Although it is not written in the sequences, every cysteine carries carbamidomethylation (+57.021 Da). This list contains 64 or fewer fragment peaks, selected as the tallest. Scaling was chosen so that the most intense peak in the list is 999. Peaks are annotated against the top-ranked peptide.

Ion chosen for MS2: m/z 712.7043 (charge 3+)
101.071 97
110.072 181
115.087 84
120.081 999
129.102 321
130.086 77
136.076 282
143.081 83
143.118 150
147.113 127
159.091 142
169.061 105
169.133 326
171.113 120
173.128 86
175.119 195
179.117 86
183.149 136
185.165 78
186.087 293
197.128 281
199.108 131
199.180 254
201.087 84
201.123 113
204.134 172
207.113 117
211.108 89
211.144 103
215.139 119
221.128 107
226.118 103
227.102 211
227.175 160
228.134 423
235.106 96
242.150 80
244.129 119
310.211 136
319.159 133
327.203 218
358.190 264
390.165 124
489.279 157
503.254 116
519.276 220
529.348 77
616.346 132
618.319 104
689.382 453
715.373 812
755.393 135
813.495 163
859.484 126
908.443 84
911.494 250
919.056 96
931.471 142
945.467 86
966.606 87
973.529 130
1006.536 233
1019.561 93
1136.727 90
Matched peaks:
147.113 → y1
204.134 → y2
319.159 → y3
519.276 → y5
689.382 → y7
859.484 → y9
973.529 → y10
228.134 → b2
327.203 → b3
945.467 → b9
129.102 → y1-H2O
130.086 → y1-NH3
211.108 → b2-NH3
101.071 → immonium Q
120.081 → immonium F
Hits:
- VQVVAEGFDFANGIGISLDGK [confident, 99%]
Chemical formula: C96H150N24O31
Calculated mass: 2135.0899 Da
Error: +0.6 ppm
Backbone bonds with an ion: 10 of 20
From protein: Serum paraoxonase/arylesterase 1 (Pon1, P52430)
Protein positions: 213-233
Protein's organism: Mus musculus

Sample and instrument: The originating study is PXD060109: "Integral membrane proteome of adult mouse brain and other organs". Taxonomy: Mus musculus. Recorded for this sample: genotype: wild type; material: lung; extract: integral membrane fraction (carbonate-extracted); time: adult. The proteins underwent trypsin digestion.